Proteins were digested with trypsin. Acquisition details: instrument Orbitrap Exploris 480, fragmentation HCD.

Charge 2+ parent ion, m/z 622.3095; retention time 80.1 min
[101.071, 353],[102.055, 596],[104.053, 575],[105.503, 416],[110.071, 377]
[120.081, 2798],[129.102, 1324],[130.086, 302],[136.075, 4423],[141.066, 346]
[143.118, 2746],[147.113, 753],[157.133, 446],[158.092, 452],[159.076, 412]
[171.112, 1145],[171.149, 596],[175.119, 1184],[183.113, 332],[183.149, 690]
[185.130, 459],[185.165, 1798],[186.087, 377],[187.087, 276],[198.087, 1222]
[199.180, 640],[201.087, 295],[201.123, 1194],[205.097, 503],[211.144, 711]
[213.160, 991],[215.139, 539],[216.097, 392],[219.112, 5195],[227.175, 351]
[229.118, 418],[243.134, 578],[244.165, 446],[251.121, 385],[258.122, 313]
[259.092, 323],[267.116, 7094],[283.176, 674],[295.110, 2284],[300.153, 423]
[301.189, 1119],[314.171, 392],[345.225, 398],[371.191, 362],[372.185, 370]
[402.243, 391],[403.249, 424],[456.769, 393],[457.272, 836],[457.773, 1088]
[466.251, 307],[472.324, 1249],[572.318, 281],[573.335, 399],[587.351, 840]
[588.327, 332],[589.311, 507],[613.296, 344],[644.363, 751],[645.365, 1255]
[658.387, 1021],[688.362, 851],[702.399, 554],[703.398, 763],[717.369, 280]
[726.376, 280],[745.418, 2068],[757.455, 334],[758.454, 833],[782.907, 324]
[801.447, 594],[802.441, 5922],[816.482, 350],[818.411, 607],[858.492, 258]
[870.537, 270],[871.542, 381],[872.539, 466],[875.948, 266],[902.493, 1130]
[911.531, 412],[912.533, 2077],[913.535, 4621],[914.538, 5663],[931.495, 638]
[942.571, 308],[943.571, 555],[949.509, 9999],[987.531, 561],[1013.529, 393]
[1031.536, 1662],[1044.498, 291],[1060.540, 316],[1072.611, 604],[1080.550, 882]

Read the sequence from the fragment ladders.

The precursor m/z of 622.3095 at charge 2+ translates to a neutral mass of 1242.604 Da.

Stepping through the y ions from the C-terminus, beginning from water plus a proton (19.018):
y1 175.119: +156.101 = R
y ion 472.324: +297.205 = a gap that this step does not resolve
y ion 587.351: +115.027 = D
y ion 658.387: +71.036 = A
y ion 745.418: +87.031 = S
y ion 802.441: +57.023 = G
y ion 949.509: +147.068 = F
y ion 1080.550: +131.041 = M
Subtract the last y ion from the whole peptide (MH+): 163.06 = Y

These singly charged ions give only part of the sequence: YMFGSAD(297.205 Da)R.

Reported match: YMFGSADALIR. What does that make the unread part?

297.205: ALI, 297.205 by calculation
The whole peptide comes to 1242.607 Da, against 1242.604 measured.

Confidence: almost certain, 99%
Explained peaks: y1 +R (175.119), y4 +ALI (472.324), y5 +D (587.351), y6 +A (658.387), y7 +S (745.418), y8 +G (802.441), y9 +F (949.509), y10 +M (1080.550), b2 +YM (295.110), y1-NH3 (158.092), y9-H2O (931.495), y9-H2O(2+) (466.251), a2 (267.116), int. GSA-H2O (198.087), int. GSA (216.097), int. DAL (300.153), int. ADAL (371.191), M immonium (104.053), F immonium (120.081), Y immonium (136.075)